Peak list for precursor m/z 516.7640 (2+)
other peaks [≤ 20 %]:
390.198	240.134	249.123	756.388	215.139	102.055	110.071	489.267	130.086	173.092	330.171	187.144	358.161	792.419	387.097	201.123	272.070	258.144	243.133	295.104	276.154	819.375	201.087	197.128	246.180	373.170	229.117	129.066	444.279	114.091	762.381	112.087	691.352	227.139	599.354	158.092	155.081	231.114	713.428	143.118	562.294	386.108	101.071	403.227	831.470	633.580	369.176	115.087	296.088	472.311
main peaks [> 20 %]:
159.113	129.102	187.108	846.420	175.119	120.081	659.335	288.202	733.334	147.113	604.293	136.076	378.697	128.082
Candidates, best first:
1) SVLEDVNEK - almost certain
Elemental formula: C43H73N11O18; Matched intensity: 45%; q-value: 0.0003; Protein match: Chromodomain Y-like protein 2 (CDYL2, Q8N8U2); Organism: Homo sapiens; Measured neutral mass: 1031.513 Da; Stretches of unproven order: S1-V2
Peak assignments: 147.11: y1, 276.15: y2, 390.20: y3, 489.27: y4, 604.29: y5, 733.33: y6, 846.42: y7, 187.11: b2, 129.10: y1-H2O, 130.09: y1-NH3, 258.14: y2-H2O, 373.17: y3-NH3, 159.11: a2, 358.16: int. LED, 102.06: E immonium

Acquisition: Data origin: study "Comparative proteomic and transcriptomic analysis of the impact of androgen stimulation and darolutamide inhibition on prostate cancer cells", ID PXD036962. The sample was taken from Homo sapiens. Sample details: strain: VCaP; material: prostate cancer cell line. Digestion of the proteins employed trypsin. Instrument and fragmentation method: Q Exactive Plus, HCD.